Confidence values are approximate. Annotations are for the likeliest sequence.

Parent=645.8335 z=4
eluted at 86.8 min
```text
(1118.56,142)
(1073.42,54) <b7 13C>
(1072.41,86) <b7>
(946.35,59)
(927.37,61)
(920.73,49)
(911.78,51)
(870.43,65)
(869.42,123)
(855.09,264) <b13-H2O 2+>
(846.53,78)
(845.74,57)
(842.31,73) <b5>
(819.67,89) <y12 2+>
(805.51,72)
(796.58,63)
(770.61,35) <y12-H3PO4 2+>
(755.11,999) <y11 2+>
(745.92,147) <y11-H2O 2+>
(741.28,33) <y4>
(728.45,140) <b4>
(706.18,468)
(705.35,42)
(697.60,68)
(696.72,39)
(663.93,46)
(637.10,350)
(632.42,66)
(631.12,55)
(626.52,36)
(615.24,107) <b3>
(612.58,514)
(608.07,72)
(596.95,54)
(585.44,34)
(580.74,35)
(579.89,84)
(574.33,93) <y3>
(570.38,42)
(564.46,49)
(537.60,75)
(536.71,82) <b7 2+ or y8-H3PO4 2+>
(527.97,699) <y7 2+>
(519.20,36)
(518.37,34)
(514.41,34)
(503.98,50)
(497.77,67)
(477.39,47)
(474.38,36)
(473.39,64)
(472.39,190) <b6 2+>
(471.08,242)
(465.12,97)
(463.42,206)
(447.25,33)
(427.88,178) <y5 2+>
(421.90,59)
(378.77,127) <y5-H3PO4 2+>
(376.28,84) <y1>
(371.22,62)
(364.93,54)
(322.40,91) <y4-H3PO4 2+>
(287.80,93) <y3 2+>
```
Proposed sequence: (+229.16)-QEQINTEPLEDTVLS(+79.97)PTK(+229.16), 0.99
PTMs: a TMT 6/10/11-plex tag on the N-terminus, phosphorylation on S15 and a TMT 6/10/11-plex tag on K18
Mass error: -3.4 ppm
Backbone bonds with an ion: 10 of 17
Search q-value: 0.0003
From protein: DNA-directed RNA polymerase I subunit RPA34 (POLR1G, O15446)

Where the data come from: In terms of species, the sample is from Homo sapiens. Nuclear/cytosolic fractionation; LysC/trypsin digestion, TMT labelling and pooling, Fe-NTA phosphopeptide enrichment, high-pH reversed-phase fractionation (6 fractions); nanoLC on Accucore150 C18, Orbitrap Fusion Lumos, SPS-MS3 TMT. Conditions of this sample: strain: HEK293T; material: cells; extract: phosphopeptide enrichment (Fe-NTA); fraction: 4. Enzyme: trypsin. How were the spectra acquired? On Orbitrap Fusion Lumos, using CID. Low-resolution MS/MS; allow 0.5 m/z on fragment masses.